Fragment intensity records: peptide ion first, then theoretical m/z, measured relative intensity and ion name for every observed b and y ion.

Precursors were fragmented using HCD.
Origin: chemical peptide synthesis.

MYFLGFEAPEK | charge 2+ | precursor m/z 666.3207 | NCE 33
147.11 : 0.070 = y1
276.16 : 0.040 = y2
295.11 : 1.000 = b2
373.21 : 0.910 = y3
442.18 : 0.440 = b3
444.25 : 0.380 = y4
519.27 : 0.010 = y9^2
573.29 : 0.120 = y5
720.36 : 0.140 = y6
759.35 : 0.020 = b6
777.38 : 0.940 = y7
890.46 : 0.460 = y8
1037.53 : 0.550 = y9
1200.59 : 0.100 = y10

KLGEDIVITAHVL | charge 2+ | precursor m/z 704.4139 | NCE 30
132.10 : 0.020 = y1
231.17 : 0.060 = y2
242.19 : 0.080 = b2
299.21 : 0.020 = b3
368.23 : 0.200 = y3
428.25 : 0.030 = b4
439.27 : 0.050 = y4
485.28 : 0.030 = b9^2
540.31 : 0.110 = y5
543.28 : 0.070 = b5
589.33 : 1.000 = b11^2
638.87 : 0.430 = b12^2
653.40 : 0.060 = y6
656.36 : 0.060 = b6
752.47 : 0.060 = y7
755.43 : 0.080 = b7
865.55 : 0.030 = y8
868.51 : 0.070 = b8
969.56 : 0.040 = b9
980.58 : 0.030 = y9
1040.60 : 0.360 = b10
1166.64 : 0.090 = y11
1177.66 : 0.030 = b11
1279.73 : 0.040 = y12

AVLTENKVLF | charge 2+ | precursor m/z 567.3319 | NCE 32
166.09 : 0.830 = y1
171.11 : 1.000 = b2
279.17 : 0.300 = y2
284.20 : 0.190 = b3
378.72 : 0.050 = b7^2
385.24 : 0.090 = b4
425.74 : 0.040 = y7^2
506.33 : 0.090 = y4
514.29 : 0.060 = b5
620.38 : 0.150 = y5
628.33 : 0.090 = b6
749.42 : 0.230 = y6
756.43 : 0.280 = b7
850.47 : 0.470 = y7
855.49 : 0.700 = b8
963.55 : 0.250 = y8
968.58 : 0.170 = b9

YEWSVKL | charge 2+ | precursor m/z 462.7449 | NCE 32
132.10 : 0.100 = y1
260.20 : 1.000 = y2
293.11 : 0.530 = b2
359.27 : 0.250 = y3
446.30 : 0.370 = y4
479.19 : 0.030 = b3
566.22 : 0.050 = b4
632.38 : 0.900 = y5
761.42 : 0.310 = y6

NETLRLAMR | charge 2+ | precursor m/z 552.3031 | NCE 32
175.12 : 1.000 = y1
244.09 : 0.370 = b2
306.16 : 0.100 = y2
323.69 : 0.030 = y5^2
345.14 : 0.120 = b3
377.20 : 0.190 = y3
380.24 : 0.080 = y6^2
399.73 : 0.040 = b7^2
430.76 : 0.920 = y7^2
490.28 : 0.350 = y4
495.28 : 0.070 = y8^2
614.33 : 0.180 = b5
646.38 : 0.020 = y5
727.41 : 0.150 = b6
798.45 : 0.200 = b7
929.49 : 0.500 = b8

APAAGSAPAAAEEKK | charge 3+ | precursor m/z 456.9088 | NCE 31
147.11 : 0.090 = y1
169.10 : 0.470 = b2
240.13 : 0.350 = b3
275.21 : 0.200 = y2
302.67 : 0.100 = y5^2
311.17 : 0.100 = b4
338.19 : 0.140 = y6^2
368.19 : 0.030 = b5
373.71 : 0.010 = y7^2
404.25 : 0.110 = y3
422.23 : 1.000 = y8^2
455.22 : 0.370 = b6
457.75 : 0.110 = y9^2
501.27 : 0.040 = y10^2
526.26 : 0.440 = b7
529.78 : 0.210 = y11^2
533.29 : 0.190 = y4
565.30 : 0.240 = y12^2
600.81 : 0.260 = y13^2
604.33 : 0.410 = y5
623.31 : 0.100 = b8
649.34 : 0.090 = y14^2
675.37 : 0.540 = y6
694.35 : 0.150 = b9
746.40 : 0.380 = y7
765.39 : 0.040 = b10
843.46 : 0.620 = y8
914.49 : 0.060 = y9
1001.53 : 0.020 = y10
1058.55 : 0.060 = y11
1129.58 : 0.020 = y12